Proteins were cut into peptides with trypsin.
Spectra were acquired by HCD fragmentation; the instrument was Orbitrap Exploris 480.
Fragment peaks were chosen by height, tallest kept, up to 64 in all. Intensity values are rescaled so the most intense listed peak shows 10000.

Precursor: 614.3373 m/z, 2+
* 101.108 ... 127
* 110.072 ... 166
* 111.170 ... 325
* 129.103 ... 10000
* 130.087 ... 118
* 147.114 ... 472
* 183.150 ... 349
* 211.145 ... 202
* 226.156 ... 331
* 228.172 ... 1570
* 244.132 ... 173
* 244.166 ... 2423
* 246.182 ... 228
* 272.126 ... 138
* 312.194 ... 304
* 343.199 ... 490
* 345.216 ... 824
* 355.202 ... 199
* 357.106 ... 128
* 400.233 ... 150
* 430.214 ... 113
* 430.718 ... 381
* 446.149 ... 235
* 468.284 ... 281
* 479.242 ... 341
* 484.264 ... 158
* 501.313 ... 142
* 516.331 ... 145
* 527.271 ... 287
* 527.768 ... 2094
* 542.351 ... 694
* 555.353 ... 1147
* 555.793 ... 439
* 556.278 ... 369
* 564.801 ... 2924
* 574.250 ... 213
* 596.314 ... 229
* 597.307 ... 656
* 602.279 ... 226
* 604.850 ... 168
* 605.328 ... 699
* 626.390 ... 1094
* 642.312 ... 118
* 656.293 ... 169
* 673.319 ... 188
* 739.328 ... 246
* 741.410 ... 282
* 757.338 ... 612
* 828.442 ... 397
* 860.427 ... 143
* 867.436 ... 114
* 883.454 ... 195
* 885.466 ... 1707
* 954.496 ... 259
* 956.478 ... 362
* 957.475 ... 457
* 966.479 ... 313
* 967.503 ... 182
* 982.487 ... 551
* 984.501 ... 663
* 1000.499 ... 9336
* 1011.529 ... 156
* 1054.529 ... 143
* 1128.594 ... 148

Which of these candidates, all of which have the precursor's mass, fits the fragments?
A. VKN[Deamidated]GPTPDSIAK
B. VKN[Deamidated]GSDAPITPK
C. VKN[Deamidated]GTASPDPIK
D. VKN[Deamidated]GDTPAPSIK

B

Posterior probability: 99%
Ion assignments:
| m/z | ion |
|---|---|
| 147.114 | y1 |
| 244.166 | y2 |
| 345.216 | y3 |
| 555.353 | y5 |
| 626.390 | y6 |
| 741.410 | y7 |
| 828.442 | y8 |
| 885.466 | y9 |
| 1000.499 | y10 |
| 1128.594 | y11 |
| 564.801 | y11++ |
| 228.172 | b2 |
| 343.199 | b3 |
| 602.279 | b6 |
| 673.319 | b7 |
| 883.454 | b9 |
| 984.501 | b10 |
| 129.103 | y1-H2O |
| 130.087 | y1-NH3 |
| 226.156 | y2-H2O |
| 982.487 | y10-H2O |
| 555.793 | y11-H2O++ |
| 211.145 | b2-NH3 |
| 656.293 | b7-NH3 |
| 966.479 | b10-H2O |
| 605.328 | p-H2O++ |
| 244.132 | internal KN[Deamidated] |
| 312.194 | internal PIT |
| 101.108 | K immonium |